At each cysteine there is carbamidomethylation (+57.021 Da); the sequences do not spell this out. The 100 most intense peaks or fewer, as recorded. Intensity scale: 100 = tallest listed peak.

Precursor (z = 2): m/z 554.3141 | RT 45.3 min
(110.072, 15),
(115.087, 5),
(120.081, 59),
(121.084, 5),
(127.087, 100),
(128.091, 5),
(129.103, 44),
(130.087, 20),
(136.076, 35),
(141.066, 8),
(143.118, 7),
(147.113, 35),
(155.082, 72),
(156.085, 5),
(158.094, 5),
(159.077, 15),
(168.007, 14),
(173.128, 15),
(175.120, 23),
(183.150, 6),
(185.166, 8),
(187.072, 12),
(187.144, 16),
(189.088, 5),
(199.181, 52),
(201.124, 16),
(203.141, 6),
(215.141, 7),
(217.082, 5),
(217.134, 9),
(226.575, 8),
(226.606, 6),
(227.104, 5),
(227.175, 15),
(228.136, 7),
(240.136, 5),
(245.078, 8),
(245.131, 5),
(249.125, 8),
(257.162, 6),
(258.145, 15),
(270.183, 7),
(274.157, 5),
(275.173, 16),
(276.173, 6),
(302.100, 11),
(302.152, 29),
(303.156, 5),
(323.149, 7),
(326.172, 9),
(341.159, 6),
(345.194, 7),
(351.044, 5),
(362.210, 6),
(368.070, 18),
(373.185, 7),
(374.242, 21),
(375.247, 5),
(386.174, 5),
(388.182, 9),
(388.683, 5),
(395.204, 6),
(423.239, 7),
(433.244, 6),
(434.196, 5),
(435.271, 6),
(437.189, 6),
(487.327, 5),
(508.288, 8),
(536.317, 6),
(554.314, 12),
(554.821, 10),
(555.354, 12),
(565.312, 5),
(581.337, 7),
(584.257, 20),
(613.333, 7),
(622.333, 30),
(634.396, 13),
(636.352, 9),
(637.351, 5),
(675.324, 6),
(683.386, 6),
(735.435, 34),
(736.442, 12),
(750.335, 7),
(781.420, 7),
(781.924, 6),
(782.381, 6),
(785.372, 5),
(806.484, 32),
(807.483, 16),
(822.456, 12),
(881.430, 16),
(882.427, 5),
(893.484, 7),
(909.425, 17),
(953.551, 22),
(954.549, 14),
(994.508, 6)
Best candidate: GPFATFIVQK
Probability correct: 0.99
Other candidates: nothing close
Formula: C54H82N12O13 | Theoretical neutral mass: 1106.6124 Da | Precursor error: +1.1 ppm | Intensity explained: 45% | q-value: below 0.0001 | Stretches of unproven order: G1-P2
What each peak is: 127.087 = a2; 155.082 = b2; 120.081 = F immonium; 129.103 = y1-H2O; 147.113 = y1; 806.484 = y7; 302.152 = b3; 953.551 = y8; 374.242 = y3; 130.087 = y1-NH3; 807.483 = y7 iso1; 275.173 = y2; 258.145 = y2-NH3; 954.549 = y8 iso1; 634.396 = y5; 554.314 = p^2; 554.821 = p^2 iso1; 345.194 = a4; 373.185 = b4; 433.244 = internal ATFI; 257.162 = y2-H2O; 362.210 = internal TFI; 121.084 = F immonium iso1; 128.091 = a2 iso1; 487.327 = y4; 274.157 = a3; 156.085 = b2 iso1; 303.156 = b3 iso1; 375.247 = y3 iso1

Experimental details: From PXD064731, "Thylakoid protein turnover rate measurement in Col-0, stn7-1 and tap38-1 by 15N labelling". Sample from Arabidopsis thaliana. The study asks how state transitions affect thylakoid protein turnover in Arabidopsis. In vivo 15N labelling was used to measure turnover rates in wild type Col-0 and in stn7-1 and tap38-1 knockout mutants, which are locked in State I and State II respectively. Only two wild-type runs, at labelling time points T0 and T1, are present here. Experimental condition: strain: Col-0; genotype: wild type; treatment: 15N metabolic labelling. Protein digestion was performed with trypsin. Tandem mass spectra were obtained on Orbitrap Exploris 240 by means of HCD fragmentation.